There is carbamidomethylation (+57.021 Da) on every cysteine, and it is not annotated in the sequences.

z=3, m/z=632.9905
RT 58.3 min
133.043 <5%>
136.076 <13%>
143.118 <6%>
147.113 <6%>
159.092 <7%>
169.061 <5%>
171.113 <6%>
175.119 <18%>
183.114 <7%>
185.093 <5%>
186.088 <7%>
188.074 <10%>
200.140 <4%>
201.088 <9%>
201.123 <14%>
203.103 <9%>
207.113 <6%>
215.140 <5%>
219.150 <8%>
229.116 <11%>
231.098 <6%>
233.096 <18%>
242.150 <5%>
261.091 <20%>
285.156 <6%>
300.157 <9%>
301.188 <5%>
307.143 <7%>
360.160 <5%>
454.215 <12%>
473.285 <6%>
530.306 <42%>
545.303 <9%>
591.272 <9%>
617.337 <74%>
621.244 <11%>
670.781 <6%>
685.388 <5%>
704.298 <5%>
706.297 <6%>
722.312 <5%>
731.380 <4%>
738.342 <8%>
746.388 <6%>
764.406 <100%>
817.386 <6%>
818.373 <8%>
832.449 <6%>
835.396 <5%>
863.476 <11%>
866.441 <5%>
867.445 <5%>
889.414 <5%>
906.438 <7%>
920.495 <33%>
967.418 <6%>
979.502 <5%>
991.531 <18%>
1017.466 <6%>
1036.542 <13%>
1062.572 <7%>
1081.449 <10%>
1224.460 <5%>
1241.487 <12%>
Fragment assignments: 136.08: immonium Y | 143.12: int. GL-28 | 169.06: b2-17 | 171.11: int. GL | 175.12: y1 | 185.09: int. TT-18 | 186.09: b2 | 203.10: int. TT | 242.15: int. GLA | 285.16: int. GNL | 473.29: y4 | 530.31: y5 | 617.34: y6 | 704.30: b7-18 | 722.31: b7 | 764.41: y7 | 817.39: b8-18 | 818.37: b8-17 | 835.40: b8 | 863.48: y8 | 889.41: b9-17 | 906.44: b9 | 920.50: y9 | 991.53: y10 | 1017.47: b11-17 | 1062.57: y11
Peptide call: ANNTTYGLAAGVFSGNLAR
Certainty: almost certain, 99%
Runners-up: n/a
Molecular formula: C82H129N25O27
Precursor error: +0.4 ppm
Another precursor seems to contribute: MEVEAVCNNDFHFCK, charge 3, m/z 633.94; its peaks: 147.11: y1 | 261.09: b2 | 307.14: y2 | 360.16: b3 | 454.22: y3 | 591.27: y4 | 738.34: y5 | 967.42: y7 | 1081.45: y8 | 1241.49: y9

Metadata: Proteins were cut into peptides with trypsin. Fragmentation was carried out by HCD.